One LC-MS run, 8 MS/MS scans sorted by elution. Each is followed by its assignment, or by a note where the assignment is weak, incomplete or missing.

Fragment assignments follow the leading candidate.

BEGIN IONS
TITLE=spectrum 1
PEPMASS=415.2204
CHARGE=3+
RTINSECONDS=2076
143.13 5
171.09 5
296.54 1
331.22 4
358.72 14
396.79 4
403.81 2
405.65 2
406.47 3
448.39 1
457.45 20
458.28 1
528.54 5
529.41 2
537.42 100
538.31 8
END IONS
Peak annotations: 457.45 y(9) 2+, 537.42 y(10) 2+ +C(cam), 358.72 y(10) 3+, 171.09 b(2) +GL, 331.22 b(3) +C(cam), 143.13 a(2)
Assignment: GLC(cam)GSIHSSVVK
Confidence: probable, 90%
Modifications: carbamidomethylation on C3

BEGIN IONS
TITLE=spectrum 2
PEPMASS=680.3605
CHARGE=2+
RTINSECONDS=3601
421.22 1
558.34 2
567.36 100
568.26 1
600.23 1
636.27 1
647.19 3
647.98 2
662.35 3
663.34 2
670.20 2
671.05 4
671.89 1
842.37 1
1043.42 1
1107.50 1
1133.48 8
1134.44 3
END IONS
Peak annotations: none
Assignment: not identified

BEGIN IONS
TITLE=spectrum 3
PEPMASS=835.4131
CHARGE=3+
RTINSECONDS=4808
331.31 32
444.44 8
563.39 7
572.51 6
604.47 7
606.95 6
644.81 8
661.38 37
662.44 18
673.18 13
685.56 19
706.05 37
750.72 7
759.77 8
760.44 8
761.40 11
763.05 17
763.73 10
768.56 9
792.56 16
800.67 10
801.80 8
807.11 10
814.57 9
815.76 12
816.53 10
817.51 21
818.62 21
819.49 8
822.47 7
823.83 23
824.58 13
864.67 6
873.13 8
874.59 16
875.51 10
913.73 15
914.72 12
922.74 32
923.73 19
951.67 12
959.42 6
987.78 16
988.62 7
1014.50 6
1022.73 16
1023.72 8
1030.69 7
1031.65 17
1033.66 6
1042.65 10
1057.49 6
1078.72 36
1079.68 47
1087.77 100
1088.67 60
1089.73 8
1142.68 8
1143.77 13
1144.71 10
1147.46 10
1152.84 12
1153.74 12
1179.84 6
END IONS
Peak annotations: 331.31 y(3) +PSK, 444.44 y(4) +I, 604.47 y(5) +C(cam), 661.38 y(6) +G, 760.44 y(7) +V, 874.59 y(8) +N, 987.78 y(9) +L, 1147.46 y(10) +C(cam), 1152.84 y(21) 2+, 1142.68 b(10), 759.77 b(14) 2+, 873.13 b(16) 2+ +LN, 922.74 b(17) 2+ +V, 1087.77 b(20) 2+ +GC(cam)I, 1179.84 b(22) 2+ +PS, 1143.77 y(21)-H2O 2+, 814.57 b(7)-NH3, 807.11 b(15)-H2O 2+, 913.73 b(17)-H2O 2+, 1078.72 b(20)-H2O 2+, 662.44 y(6) 13C, 875.51 y(8) 13C, 988.62 y(9) 13C
Assignment: TVC(cam)VEKNPTLGGTC(cam)LNVGC(cam)IPSK
Confidence: secure, 99%
Modifications: carbamidomethylation on C3, carbamidomethylation on C14 and carbamidomethylation on C19

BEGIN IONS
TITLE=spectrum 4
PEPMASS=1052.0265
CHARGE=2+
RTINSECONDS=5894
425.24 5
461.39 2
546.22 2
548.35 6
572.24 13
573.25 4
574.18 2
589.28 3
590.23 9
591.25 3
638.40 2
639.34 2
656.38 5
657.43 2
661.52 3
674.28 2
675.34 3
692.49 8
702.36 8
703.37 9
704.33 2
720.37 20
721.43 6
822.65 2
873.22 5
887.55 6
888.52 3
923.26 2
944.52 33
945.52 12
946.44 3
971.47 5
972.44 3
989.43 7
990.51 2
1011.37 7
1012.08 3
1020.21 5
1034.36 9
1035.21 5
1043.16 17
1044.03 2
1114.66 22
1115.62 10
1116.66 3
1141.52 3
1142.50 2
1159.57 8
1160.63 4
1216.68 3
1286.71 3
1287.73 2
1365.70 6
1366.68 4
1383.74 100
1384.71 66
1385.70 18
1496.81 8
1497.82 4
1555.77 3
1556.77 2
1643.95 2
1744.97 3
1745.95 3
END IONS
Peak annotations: 461.39 y(4), 548.35 y(5) +S, 661.52 y(6) +I, 887.55 y(8) +PE, 944.52 y(9) +G, 1114.66 y(11) +GI, 1286.71 y(13) +GD, 1383.74 y(14) +P, 1496.81 y(15) +I, 822.65 y(16) 2+ +M(ox), 1744.97 y(17) +T, 873.22 y(17) 2+, 720.37 b(6), 989.43 b(9) +PGD, 1159.57 b(11) +GI, 1216.68 b(12) +G, 1555.77 b(15) +PEI, 1365.70 y(14)-H2O, 589.28 b(5)-H2O, 590.23 b(5)-NH3, 702.36 b(6)-H2O, 703.37 b(6)-NH3, 971.47 b(9)-H2O, 1141.52 b(11)-H2O, 1043.16 p-H2O 2+, 591.25 b(5)-NH3 13C, 704.33 b(6)-NH3 13C, 721.43 b(6) 13C, 888.52 y(8) 13C, 945.52 y(9) 13C, 990.51 b(9) 13C, 1115.62 y(11) 13C, 1160.63 b(11) 13C, 1287.73 y(13) 13C, 1384.71 y(14) 13C, 1497.82 y(15) 13C, 1556.77 b(15) 13C, 1745.95 y(17) 13C
Assignment: QMVTM(ox)IPGDGIGPEISQSVK
Confidence: probable, 95%
Modifications: oxidation on M5

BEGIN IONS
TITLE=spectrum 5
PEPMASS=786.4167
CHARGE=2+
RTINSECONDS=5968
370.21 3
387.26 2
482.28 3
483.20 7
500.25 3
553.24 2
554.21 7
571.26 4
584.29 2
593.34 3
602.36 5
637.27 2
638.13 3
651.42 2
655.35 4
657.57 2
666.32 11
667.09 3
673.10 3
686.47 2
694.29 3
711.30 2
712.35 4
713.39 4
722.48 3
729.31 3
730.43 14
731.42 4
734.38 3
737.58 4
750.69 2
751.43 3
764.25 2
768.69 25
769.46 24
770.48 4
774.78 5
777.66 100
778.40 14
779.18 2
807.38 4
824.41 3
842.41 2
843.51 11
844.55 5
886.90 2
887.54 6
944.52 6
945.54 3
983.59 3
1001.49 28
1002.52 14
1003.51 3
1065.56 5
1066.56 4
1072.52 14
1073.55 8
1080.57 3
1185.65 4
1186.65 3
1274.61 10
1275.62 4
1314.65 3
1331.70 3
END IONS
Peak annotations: 602.36 y(5), 730.43 y(6) +Q, 843.51 y(7) +I, 944.52 y(8) +T, 1001.49 y(9) +G, 1072.52 y(10) +A, 1185.65 y(11) +L, 593.34 y(11) 2+, 1314.65 y(12) +E, 722.48 y(13) 2+ +E, 387.26 b(3) +QEE, 500.25 b(4) +L, 571.26 b(5) +A, 729.31 b(7) +GT, 842.41 b(8) +I, 983.59 y(9)-H2O, 370.21 b(3)-NH3, 482.28 b(4)-H2O, 483.20 b(4)-NH3, 553.24 b(5)-H2O, 554.21 b(5)-NH3, 711.30 b(7)-H2O, 824.41 b(8)-H2O, 777.66 p-H2O 2+, 778.40 p-NH3 2+, 731.42 y(6) 13C, 844.55 y(7) 13C, 945.54 y(8) 13C, 1002.52 y(9) 13C, 1073.55 y(10) 13C, 1186.65 y(11) 13C
Assignment: QEELAGTIQNDILK
Confidence: secure, 99%
Modifications: none

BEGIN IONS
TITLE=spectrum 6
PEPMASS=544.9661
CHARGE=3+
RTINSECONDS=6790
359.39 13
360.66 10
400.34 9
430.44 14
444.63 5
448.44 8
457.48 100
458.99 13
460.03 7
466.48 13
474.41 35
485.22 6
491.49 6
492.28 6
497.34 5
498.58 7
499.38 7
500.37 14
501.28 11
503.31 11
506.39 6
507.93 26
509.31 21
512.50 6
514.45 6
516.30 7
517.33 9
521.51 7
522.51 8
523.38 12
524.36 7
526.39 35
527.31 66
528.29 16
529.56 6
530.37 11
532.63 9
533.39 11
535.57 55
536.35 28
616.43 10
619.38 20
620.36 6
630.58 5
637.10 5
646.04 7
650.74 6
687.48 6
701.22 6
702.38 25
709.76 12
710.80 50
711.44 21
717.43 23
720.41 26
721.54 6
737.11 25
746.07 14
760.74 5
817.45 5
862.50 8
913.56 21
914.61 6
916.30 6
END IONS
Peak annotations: 503.31 y(5), 616.43 y(6) +L, 717.43 y(7) +T, 359.39 y(7) 2+, 913.56 y(9) +PV, 457.48 y(9) 2+, 507.93 y(10) 2+ +T, 646.04 y(12) 2+ +YL, 710.80 y(13) 2+ +E, 746.07 y(14) 2+ +A, 506.39 b(5), 619.38 b(6) +L, 720.41 b(7) +T, 817.45 b(8) +P, 458.99 b(9) 2+ +V, 509.31 b(10) 2+ +T, 702.38 b(7)-H2O, 500.37 b(10)-H2O 2+, 620.36 b(6) 13C, 721.54 b(7) 13C, 914.61 y(9) 13C
Assignment: AAAEYLTPVTLELGGK
Confidence: secure, 99%
Modifications: none

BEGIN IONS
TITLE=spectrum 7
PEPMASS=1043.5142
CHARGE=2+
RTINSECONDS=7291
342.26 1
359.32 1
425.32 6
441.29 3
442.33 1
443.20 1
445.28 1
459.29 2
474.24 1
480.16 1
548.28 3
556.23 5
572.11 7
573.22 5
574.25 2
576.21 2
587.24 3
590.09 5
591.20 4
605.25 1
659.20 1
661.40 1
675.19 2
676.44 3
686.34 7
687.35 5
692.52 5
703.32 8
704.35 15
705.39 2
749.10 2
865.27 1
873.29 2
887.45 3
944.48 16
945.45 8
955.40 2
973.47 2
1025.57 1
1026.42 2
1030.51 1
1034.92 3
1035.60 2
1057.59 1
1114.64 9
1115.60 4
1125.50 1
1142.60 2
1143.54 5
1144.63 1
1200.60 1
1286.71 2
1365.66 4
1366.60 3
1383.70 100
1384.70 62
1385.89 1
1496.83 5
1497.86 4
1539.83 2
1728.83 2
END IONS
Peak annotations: 548.28 y(5), 661.40 y(6) +I, 887.45 y(8) +PE, 944.48 y(9) +G, 1114.64 y(11) +GI, 1286.71 y(13) +GD, 1383.70 y(14) +P, 692.52 y(14) 2+, 1496.83 y(15) +I, 749.10 y(15) 2+, 590.09 b(5), 703.32 b(6) +I, 1142.60 b(11), 1365.66 y(14)-H2O, 441.29 b(4)-H2O, 572.11 b(5)-H2O, 686.34 b(6)-NH3, 955.40 b(9)-NH3, 1125.50 b(11)-NH3, 945.45 y(9) 13C, 1115.60 y(11) 13C, 1384.70 y(14) 13C, 1497.86 y(15) 13C
Assignment: (pyro)-QM(ox)VTMIPGDGIGPEISQSVK
Confidence: probable, 90%
Could also be: (pyro)-QMVTM(ox)IPGDGIGPEISQSVK, outside chance, 5%
Same sequence; the site is what is uncertain.
Modifications: cyclisation to pyroglutamate on the N-terminus and oxidation on M2

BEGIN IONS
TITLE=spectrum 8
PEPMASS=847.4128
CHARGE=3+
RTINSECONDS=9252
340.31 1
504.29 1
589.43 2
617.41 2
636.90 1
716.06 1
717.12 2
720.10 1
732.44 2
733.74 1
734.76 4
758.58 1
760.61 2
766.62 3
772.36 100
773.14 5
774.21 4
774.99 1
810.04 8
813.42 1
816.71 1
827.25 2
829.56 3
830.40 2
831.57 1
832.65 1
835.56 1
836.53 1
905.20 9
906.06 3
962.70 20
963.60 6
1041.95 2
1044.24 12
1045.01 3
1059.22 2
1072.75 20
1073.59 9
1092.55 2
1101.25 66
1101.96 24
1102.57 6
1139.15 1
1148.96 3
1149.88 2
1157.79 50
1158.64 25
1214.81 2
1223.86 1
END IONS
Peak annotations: 905.20 y(14) 2+, 962.70 y(15) 2+ +D, 1044.24 y(16) 2+ +Y, 1072.75 y(17) 2+ +G, 1101.25 y(18) 2+ +G, 1157.79 y(19) 2+ +L, 772.36 y(19) 3+, 810.04 y(20) 3+ +L, 829.56 b(8)-H2O, 830.40 b(8)-H2O 13C
Assignment: LLLGGYDDFNC(cam)NVWDVLKQDR
Confidence: secure, 99%
Modifications: carbamidomethylation on C11

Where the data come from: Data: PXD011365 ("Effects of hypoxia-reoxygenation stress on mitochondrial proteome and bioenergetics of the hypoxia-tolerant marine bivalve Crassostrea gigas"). The sample originates from Magallana gigas. Conditions of this sample: material: gill mitochondria; extract: phosphoprotein-enriched mitochondrial proteins. The protease used was trypsin. Note that fragmentation was by CID. Fragments were measured at unit resolution, so match them within 0.5 m/z.